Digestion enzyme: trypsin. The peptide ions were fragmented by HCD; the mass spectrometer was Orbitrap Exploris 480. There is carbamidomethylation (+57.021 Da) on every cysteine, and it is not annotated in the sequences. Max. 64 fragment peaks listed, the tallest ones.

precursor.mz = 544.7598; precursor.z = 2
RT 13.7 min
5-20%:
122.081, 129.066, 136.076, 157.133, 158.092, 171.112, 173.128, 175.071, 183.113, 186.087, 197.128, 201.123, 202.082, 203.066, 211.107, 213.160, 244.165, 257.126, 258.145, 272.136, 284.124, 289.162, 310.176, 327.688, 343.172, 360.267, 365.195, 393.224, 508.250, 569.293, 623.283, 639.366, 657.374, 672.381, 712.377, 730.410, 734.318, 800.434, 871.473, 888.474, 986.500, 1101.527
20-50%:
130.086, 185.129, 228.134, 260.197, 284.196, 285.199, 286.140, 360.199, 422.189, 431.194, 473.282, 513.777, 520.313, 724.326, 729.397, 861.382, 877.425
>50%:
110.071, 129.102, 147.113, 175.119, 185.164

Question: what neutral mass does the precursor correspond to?
Result 1087.505 Da; calc: (m/z − 1.00728) × 2.

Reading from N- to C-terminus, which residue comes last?
Residue: arginine (R).

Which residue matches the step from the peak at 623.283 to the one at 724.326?
The gap comes to 101.043. The residue that fits is threonine (T), residue mass 101.048.

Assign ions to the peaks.
175.119 = y1; 393.224 = y3; 508.250 = y4; 623.283 = y5; 724.326 = y6; 861.382 = y7; 431.194 = y7^2; 129.066 = b2; 228.134 = b3; 365.195 = b4; 422.189 = b8^2; 158.092 = y1-NH3; 110.071 = Imm-H

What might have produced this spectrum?
GAVHTDDFAR (0.99)

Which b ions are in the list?
b2, b3, b4 and b8.

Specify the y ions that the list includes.
y1, y3, y4, y5, y6 and y7.

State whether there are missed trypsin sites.
No.

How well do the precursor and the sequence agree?
The theoretical m/z is 544.7596, which gives an error of +0.3 ppm.